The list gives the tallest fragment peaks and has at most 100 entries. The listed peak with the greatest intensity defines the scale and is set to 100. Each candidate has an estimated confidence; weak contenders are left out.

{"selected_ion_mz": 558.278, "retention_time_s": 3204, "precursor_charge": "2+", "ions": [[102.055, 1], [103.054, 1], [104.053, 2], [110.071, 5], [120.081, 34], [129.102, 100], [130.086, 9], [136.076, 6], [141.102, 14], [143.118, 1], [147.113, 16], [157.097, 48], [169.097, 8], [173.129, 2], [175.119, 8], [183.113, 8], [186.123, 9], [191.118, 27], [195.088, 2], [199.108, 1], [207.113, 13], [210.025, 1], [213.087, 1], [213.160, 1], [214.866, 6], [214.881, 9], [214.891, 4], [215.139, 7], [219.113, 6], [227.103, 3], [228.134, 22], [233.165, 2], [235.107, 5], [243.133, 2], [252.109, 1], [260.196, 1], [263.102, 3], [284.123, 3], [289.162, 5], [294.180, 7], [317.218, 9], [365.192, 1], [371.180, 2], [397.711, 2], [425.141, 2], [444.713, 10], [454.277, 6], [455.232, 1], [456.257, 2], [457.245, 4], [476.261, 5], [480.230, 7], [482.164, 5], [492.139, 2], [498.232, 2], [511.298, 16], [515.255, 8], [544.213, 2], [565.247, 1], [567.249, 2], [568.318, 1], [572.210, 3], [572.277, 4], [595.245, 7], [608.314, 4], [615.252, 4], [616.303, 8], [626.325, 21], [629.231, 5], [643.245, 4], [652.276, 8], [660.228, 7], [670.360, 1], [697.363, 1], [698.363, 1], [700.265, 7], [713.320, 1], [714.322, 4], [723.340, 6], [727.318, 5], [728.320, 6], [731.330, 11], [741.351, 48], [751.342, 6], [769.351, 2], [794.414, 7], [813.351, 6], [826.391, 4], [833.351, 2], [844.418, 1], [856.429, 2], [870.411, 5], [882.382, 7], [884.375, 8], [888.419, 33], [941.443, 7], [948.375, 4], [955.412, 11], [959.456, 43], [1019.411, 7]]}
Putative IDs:
1) GVAFDDGHGIK 99%
Modifications: none | Monoisotopic mass: 1114.5407 Da | Bonds covered: 9 of 10 | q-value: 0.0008 | Neutral mass: 1114.541 Da
Marked peaks:
a2	129.102
y7	741.351
b2	157.097
y9	959.456
imm F	120.081
y8	888.419
internal AF-CO	191.118
b3	228.134
y6	626.325
y1	147.113
y5	511.298
y8(2+)	444.713
y1-NH3	130.086
y3	317.218
y9-H2O	941.443
y9(2+)	480.230
y4	454.277
y7-H2O	723.340
internal AF	219.113
imm H	110.071
internal FD-CO	235.107
y8-H2O	870.411
y6-H2O	608.314
internal FD	263.102
internal GH	195.088
internal DDGH	425.141
y7(2+)	371.180
y2	260.196
internal GHG	252.109
internal GHGI	365.192
Probable co-eluting peptide: PADM[Oxidation]NDYFK, charge 2, m/z 558.74; its peaks: b2 169.097, b3 284.123, y2 294.180, y3 457.245, b6 660.228, y6 833.351, y7 948.375, y8 1019.411

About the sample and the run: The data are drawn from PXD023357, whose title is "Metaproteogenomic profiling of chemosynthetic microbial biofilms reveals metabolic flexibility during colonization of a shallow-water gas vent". Sample conditions: organism: microbial mat metagenome (Epsilon- and Gammaproteobacteria); material: filamentous microbial biofilm; setting: shallow-water marine gas vent, about 3 m depth; extract: total protein, Laemmli buffer and urea, in-gel trypsin digest; method: label-free nanoLC-MS/MS, C18, Q Exactive HF, data-dependent acquisition. The proteins had been digested by trypsin.